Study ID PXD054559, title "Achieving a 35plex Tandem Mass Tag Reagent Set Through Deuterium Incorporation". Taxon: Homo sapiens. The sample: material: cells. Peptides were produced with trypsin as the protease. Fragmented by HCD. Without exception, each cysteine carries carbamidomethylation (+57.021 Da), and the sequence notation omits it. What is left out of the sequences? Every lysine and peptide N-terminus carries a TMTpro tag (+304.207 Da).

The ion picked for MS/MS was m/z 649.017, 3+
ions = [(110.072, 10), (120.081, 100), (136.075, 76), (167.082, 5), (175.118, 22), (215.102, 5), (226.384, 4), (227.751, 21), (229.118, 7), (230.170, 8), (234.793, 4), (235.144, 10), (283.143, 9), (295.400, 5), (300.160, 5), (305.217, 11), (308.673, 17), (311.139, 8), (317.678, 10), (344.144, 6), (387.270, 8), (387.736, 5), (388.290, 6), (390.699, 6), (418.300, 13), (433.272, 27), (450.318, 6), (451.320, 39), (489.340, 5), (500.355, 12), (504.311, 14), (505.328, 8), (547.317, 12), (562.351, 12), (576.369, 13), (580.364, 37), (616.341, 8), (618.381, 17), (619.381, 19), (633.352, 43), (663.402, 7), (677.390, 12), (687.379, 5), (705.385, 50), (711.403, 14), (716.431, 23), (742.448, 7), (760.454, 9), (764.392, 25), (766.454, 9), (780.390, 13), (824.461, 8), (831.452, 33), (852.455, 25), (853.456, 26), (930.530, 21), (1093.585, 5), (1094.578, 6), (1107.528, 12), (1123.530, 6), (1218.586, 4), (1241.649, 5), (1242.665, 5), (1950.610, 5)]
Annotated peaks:
175.12 y1+ +R
387.27 y3+ +LV
500.36 y4+ +L
716.43 y6+ +SE
831.45 y7+ +D
930.53 y8+ +V
1093.59 y9+ +Y
433.27 b1+ +Q
547.32 b2+ +N
705.39 b4+ +SA
852.46 b5+ +F
616.34 b3-H2O+
687.38 b4-H2O+
677.39 a4+
824.46 a5+
215.10 internal VD
283.14 internal FY-CO
311.14 internal FY
120.08 immonium F
136.08 immonium Y
305.22 tag ion
853.46 b5+ M+1
Putative IDs:
1. QNSAFYVDSELLVR: firm
PTMs: only the fixed ones
Intensity explained: 51%
Backbone bonds with an ion: 10 of 13
Residues whose order the peaks leave open: S3-A4, S9-E10, L12-V13